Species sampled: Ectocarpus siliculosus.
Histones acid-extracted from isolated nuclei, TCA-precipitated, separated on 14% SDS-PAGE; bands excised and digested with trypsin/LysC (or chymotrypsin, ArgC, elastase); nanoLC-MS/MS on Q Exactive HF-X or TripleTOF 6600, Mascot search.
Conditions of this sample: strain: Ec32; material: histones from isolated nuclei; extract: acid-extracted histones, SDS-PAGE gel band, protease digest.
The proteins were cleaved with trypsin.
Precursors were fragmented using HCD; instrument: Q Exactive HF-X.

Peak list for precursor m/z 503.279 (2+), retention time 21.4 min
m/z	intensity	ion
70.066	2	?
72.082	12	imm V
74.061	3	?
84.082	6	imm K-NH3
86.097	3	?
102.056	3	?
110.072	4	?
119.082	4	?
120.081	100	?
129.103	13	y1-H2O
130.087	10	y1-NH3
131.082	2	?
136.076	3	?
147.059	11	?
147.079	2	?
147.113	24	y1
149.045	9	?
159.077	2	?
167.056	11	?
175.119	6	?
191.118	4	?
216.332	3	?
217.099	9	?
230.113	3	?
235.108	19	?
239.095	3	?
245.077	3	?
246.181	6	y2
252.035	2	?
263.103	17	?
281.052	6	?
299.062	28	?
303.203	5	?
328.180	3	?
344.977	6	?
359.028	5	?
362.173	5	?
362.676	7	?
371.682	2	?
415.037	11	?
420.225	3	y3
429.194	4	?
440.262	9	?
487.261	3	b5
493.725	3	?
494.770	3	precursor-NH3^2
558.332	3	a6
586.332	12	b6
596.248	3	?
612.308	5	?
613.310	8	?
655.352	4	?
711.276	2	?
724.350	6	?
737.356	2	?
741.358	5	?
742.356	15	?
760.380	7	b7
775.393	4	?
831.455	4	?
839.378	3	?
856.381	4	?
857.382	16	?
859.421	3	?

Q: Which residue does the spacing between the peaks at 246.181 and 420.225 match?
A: The match is cysteine (C) with propionamide: gap 174.044, residue mass 174.046.

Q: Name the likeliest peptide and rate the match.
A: RGSSVVC(pam)VK 0.90

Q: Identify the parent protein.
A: Proteasome subunit alpha type (Esi_0003_0161, D7FW08), residues 30 to 38.

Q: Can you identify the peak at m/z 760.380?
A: m/z 760.380 represents b7, namely the first 7 residues (RGSSVVC), charge 1+.

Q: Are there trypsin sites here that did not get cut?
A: 1 left uncut: after R1.